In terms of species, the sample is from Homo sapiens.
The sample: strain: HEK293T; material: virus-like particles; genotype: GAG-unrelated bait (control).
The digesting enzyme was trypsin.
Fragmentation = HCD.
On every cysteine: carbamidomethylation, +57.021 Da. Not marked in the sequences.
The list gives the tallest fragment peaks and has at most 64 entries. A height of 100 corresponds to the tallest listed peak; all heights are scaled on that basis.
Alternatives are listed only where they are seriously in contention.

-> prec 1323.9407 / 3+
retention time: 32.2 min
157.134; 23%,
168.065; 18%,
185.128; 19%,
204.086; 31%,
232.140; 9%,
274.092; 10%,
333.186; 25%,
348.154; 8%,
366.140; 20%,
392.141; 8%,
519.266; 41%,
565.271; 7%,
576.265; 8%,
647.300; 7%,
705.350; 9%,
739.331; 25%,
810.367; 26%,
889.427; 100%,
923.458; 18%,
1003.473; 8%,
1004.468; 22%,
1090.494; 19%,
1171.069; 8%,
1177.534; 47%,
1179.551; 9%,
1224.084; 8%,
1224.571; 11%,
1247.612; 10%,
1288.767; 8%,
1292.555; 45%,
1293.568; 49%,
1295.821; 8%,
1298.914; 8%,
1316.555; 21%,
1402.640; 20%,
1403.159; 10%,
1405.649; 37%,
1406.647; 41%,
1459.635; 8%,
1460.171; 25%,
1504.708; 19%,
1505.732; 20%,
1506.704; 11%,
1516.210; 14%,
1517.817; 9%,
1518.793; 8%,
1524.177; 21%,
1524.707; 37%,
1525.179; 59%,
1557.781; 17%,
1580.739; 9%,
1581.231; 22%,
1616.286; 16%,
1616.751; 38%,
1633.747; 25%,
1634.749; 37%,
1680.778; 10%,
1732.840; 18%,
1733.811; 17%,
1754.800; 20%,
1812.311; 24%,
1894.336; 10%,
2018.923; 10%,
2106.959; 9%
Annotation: 232.140 is y_2+, 333.186 is y_3+, 519.266 is y_4+, 705.350 is y_5+, 889.427 is y_7+, 1003.473 is y_8+, 1090.494 is y_9+, 1177.534 is y_10+, 1292.555 is y_11+, 1405.649 is y_12+, 1504.708 is y_13+, 1633.747 is y_14+, 1732.840 is y_15+, 1524.177 is y_27++, 1580.739 is y_28++, 1680.778 is y_30++, 185.128 is b_2+, 739.331 is b_6+, 810.367 is b_7+, 923.458 is b_8+, 1616.751 is y_14-NH3+, 1224.571 is b_22-H2O++, 1581.231 is b_29-NH3++, 157.134 is a_2+, 348.154 is internal-FEA, 1293.568 is y_11+ M+1, 1406.647 is y_12+ M+1, 1634.749 is y_14+ M+1
Hits:
1. ALYDFEALEDDELGFHSGEVVEVLDSSNPSWWTGR: confident
Calculated monoisotopic mass: 3968.8017 Da; Precursor mass error: -0.4 ppm; Share of listed intensity explained: 58%; Source protein: GRB2-related adapter protein 2 (GRAP2, O75791); Residues: 278-312; Taxon: Homo sapiens; Measured neutral mass: 3968.800 Da; Residues the ladder does not order: A1-L2, Y3-F5, E9-V20, P29-S30, G34-R35